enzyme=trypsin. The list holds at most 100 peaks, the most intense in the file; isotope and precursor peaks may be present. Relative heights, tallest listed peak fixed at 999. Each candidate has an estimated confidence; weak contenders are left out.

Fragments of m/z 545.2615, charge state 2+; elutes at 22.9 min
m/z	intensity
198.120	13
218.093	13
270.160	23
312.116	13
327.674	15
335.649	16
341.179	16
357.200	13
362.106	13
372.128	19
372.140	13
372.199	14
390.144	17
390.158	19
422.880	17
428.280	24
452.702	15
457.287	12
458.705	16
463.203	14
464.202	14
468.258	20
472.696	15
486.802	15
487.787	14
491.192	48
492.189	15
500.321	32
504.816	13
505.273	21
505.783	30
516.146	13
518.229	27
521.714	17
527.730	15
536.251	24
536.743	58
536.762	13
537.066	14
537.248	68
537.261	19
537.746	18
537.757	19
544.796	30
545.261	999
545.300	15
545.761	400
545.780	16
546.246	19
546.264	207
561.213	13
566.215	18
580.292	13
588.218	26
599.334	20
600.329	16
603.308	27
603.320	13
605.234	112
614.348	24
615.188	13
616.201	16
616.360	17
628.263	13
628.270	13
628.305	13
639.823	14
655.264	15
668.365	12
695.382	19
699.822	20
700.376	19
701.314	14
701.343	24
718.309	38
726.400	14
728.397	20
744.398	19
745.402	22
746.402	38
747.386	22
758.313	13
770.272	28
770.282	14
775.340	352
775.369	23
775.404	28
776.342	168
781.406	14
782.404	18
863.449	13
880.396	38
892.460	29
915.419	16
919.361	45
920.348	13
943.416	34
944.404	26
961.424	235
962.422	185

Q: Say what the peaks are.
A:
- 372.199: b3+
- 390.144: y2+
- 463.203: b7-H2O++
- 468.258: b4-NH3+
- 472.696: y7-NH3++
- 491.192: y3+
- 536.251: prec-H2O++
- 536.743: prec-NH3++
- 537.248: prec-NH3++ 13C
- 537.746: prec-NH3++ 13C2
- 545.261: prec++
- 545.761: prec++ 13C
- 546.264: prec++ 13C2
- 588.218: y4-NH3+
- 599.334: b5+
- 605.234: y4+
- 700.376: b6+
- 718.309: y5+
- 758.313: y6-NH3+
- 775.340: y6+
- 776.342: y6+ 13C
- 915.419: a7+
- 943.416: b7+
- 944.404: y7-NH3+
- 961.424: y7+
- 962.422: y7+ 13C

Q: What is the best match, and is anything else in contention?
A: KWGINTY[+79.9663]K - 99%

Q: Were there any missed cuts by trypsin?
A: 1 missed: after K1.

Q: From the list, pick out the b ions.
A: b3, b5, b6 and b7.

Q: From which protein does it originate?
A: Arfaptin-2 (ARFIP2, P53365), residues 98 to 105.